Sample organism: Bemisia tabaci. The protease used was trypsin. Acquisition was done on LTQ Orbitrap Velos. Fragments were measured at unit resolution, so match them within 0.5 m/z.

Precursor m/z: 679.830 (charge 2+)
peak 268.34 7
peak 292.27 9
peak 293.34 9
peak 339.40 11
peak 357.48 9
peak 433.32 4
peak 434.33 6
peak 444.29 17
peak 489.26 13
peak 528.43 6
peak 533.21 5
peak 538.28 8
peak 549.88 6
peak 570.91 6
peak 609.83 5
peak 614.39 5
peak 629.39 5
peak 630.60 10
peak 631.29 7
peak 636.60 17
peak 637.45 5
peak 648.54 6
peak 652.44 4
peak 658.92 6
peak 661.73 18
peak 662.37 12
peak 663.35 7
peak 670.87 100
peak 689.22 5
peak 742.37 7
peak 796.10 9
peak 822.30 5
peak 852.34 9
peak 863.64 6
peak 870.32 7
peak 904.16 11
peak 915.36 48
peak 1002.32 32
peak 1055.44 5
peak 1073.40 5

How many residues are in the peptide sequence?
13 residues long.

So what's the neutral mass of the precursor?
It is 1357.645 Da, since (m/z − 1.00728) × 2 gives that value.

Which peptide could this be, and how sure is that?
- [Acetyl]-AATASPESINAER: firm

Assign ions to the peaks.
489.26,y4
689.22,y6
915.36,y8
1002.32,y9
1073.40,y10
444.29,b5
870.32,b9
652.44,b7-H2O
852.34,b9-H2O
670.87,precursor-H2O++

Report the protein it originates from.
Toll-interacting protein (BEMITA_LOCUS6129, A0A9P0F3W4), residues 2 to 14.

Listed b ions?
b5 and b9.